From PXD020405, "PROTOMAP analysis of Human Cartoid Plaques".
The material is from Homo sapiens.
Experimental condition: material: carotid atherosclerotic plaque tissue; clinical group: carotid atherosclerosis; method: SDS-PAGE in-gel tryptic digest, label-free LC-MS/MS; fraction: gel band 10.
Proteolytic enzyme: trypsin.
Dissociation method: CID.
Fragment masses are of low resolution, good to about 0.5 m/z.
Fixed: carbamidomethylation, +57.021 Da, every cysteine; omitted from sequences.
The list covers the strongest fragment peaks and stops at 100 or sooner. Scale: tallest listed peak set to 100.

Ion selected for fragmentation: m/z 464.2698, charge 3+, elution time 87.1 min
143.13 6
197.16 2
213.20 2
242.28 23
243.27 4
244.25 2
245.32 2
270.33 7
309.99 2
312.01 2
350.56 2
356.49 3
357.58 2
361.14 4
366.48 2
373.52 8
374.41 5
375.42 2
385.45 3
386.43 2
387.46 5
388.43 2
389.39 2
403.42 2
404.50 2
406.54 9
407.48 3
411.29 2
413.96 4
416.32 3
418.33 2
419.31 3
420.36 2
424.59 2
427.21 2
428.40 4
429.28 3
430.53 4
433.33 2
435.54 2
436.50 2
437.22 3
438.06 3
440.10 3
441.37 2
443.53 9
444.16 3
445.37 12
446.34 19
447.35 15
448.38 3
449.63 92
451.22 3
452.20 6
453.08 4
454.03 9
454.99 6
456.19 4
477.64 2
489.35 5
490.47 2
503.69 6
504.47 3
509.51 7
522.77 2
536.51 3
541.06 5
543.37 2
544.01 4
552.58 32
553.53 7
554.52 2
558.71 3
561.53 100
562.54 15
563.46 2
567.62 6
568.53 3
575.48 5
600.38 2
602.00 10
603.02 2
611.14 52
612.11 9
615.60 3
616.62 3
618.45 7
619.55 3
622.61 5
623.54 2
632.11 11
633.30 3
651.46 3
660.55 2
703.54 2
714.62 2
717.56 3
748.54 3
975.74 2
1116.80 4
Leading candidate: IPYDAKTIQTIK (very likely)
Modifications: none
Formula: C64H107N15O19
Calculated mass: 1389.7868 Da
Error: +0.6 ppm
Intensity explained: 4%
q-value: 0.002
Protein: Leucine-rich repeat and coiled-coil domain-containing protein 1 (LRRCC1, Q9C099)
Species: Homo sapiens
Peak assignments: 242.28 = y(2)-H2O, 361.14 = y(3), 416.32 = y(7) 2+